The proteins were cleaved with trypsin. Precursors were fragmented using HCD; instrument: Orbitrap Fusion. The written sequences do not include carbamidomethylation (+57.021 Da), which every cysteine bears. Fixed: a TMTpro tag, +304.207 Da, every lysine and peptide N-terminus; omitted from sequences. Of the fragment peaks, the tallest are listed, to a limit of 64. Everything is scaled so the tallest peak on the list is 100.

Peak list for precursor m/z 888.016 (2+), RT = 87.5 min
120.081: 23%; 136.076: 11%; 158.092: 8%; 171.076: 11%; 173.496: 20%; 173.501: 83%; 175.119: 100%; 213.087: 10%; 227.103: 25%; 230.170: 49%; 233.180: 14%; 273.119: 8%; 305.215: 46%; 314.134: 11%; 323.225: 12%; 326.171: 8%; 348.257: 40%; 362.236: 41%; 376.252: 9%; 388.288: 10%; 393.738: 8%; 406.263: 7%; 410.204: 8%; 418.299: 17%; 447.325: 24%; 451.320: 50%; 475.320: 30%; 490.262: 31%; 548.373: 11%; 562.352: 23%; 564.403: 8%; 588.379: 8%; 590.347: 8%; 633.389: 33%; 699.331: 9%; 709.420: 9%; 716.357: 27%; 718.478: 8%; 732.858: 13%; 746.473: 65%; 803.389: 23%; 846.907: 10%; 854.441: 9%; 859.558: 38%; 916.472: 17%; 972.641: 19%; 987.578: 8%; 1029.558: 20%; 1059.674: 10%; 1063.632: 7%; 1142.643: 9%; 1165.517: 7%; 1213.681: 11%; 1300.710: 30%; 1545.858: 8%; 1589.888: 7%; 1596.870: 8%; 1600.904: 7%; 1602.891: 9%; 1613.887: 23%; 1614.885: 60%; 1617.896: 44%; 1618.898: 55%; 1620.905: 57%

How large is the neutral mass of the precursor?
From (m/z − 1.00728) × 2 we get 1774.017 Da.

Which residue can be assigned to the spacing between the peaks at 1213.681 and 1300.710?
They sit 87.029 apart, and that matches serine (S) (residue mass 87.032).

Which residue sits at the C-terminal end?
Arginine, R.

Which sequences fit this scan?
GISALLLSPEVTDR, 99%

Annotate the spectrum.
mz,ion
175.119,y1
490.262,y4
716.357,y6
803.389,y7
916.472,y8
1029.558,y9
1142.643,y10
1213.681,y11
1300.710,y12
362.236,b1
475.320,b2
562.352,b3
633.389,b4
746.473,b5
859.558,b6
972.641,b7
1059.674,b8
1600.904,b13
158.092,y1-NH3
273.119,y2-NH3
699.331,y6-NH3
447.325,a2
718.478,a5
227.103,internal PE
314.134,internal SPE
326.171,internal PEV
305.215,tag ion

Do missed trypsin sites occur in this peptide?
Missed sites: 0.

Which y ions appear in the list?
y1, y4, y6, y7, y8, y9, y10, y11 and y12.

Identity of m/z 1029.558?
m/z 1029.558 is assigned as y9, that is, the last 9 residues (LLSPEVTDR), charge 1+.

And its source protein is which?
Sodium/calcium exchanger 3 (Slc8a3, P70549), residues 627 to 640.